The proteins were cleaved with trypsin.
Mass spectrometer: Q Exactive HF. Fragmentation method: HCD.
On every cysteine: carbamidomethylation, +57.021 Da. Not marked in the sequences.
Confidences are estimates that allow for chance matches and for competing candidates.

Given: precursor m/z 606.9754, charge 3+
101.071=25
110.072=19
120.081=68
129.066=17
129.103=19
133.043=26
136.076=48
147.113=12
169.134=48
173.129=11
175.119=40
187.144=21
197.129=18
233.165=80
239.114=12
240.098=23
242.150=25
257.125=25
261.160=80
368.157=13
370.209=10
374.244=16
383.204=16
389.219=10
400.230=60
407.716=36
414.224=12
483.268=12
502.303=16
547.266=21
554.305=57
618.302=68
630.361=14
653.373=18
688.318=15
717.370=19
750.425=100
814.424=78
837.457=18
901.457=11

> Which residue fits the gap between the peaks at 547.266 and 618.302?
Here the gap is 71.036, a match for alanine (A) with its residue mass of 71.037.

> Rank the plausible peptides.
1. LFLQQQCSPVAM(ox)PQR | confident

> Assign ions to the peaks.
ion	m/z
imm(Q)	101.071
imm(F)	120.081
imm(C(cam))	133.043
int(PV-CO)	169.134
y1	175.119
int(PV)	197.129
a2	233.165
int(LQ)	242.150
int(QQ)	257.125
b2	261.160
int(LQQ)	370.209
b3	374.244
y3-NH3	383.204
int(FLQ)	389.219
y3	400.230
y7^2	407.716
y4-CH4SO	483.268
b4	502.303
y4	547.266
y5-CH4SO	554.305
y5	618.302
b5	630.361
y6-CH4SO	653.373
y6	717.370
y7-CH4SO	750.425
y7	814.424
y8-CH4SO	837.457
y8	901.457

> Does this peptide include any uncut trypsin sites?
The peptide contains none.

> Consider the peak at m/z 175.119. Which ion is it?
The peak at m/z 175.119 is the ion y1, which here means the last residue (R), charge 1+.